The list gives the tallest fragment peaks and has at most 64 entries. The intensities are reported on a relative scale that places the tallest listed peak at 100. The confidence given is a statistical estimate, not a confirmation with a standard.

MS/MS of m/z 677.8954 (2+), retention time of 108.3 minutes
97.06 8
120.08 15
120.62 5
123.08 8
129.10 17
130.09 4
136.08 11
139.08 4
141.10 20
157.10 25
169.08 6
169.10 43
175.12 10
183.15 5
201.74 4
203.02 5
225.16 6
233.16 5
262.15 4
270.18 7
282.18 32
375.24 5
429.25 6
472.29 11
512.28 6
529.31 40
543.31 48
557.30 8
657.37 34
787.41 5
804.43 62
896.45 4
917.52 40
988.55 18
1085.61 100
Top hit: GVLPALFQGPLSR, probability 99%
Order taken from the database: G1-V2
Annotation: 1085.61 y10, 804.43 y7, 543.31 y10^2, 169.10 internal PA, 529.31 y5, 917.52 y8, 657.37 y6, 282.18 internal LPA, 157.10 b2, 141.10 internal PA-28, 988.55 y9, 129.10 a2, 120.08 F immonium, 472.29 y4, 175.12 y1, 270.18 b3, 512.28 y5-17, 429.25 internal PALF, 787.41 y7-17, 375.24 y3, 262.15 y2

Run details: Conditions of this sample: organism: bacterioplankton community (unclassified bacteria); material: seawater, 0.2-3 µm filter fraction (free-living bacteria); setting: coastal North Sea, 1 m depth, spring phytoplankton bloom; time: sampling day 7; time of day: 9 pm (late); fraction: gel slice 19. The sample was digested using trypsin. MS/MS on Q Exactive, fragmentation by HCD.